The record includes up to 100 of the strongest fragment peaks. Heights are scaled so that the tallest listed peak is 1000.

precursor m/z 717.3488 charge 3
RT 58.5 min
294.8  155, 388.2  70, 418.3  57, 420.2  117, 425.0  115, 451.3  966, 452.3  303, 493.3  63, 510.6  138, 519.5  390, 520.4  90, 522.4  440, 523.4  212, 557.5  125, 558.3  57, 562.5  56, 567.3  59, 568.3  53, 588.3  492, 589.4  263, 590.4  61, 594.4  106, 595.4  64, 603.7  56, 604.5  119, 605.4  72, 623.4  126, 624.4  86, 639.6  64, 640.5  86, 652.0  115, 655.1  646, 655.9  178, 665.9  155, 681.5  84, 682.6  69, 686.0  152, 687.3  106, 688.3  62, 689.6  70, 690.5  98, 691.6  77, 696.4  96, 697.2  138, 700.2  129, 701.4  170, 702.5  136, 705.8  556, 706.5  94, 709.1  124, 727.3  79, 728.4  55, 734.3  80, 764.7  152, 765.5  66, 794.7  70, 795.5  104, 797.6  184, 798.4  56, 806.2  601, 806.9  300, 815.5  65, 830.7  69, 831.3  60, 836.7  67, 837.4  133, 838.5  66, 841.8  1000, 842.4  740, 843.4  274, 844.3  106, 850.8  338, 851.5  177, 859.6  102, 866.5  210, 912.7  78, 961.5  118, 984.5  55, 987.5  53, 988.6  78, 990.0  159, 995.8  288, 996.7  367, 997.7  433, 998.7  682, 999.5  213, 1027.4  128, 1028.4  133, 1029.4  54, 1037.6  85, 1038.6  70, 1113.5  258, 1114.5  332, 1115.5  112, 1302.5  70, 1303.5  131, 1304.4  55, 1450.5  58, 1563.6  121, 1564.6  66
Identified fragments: 294.8 -> y_2^2; 420.2 -> b_1; 451.3 -> y_1; 452.3 -> y_1 M+1; 562.5 -> y_6^2; 567.3 -> b_2; 588.3 -> y_2; 594.4 -> b_7^2; 652.0 -> b_8^2; 655.1 -> y_8^2; 701.4 -> y_3; 727.3 -> b_3; 842.4 -> b_4; 843.4 -> b_4 M+1; 850.8 -> b_11^2; 1027.4 -> b_6; 1302.5 -> b_8
Best candidate: [+304.2071]-DFC[+57.0215]DGQC[+57.0215]DFLHK[+304.2071], probability 99%
Error: +1.3 ppm
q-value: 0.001
Protein: Zinc finger protein castor homolog 1 (CASZ1, Q86V15)

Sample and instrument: This one is from Homo sapiens. Digestion enzyme: trypsin. Which instrument and fragmentation? Orbitrap Eclipse and CID. Fragment m/z values are accurate only to about 0.5.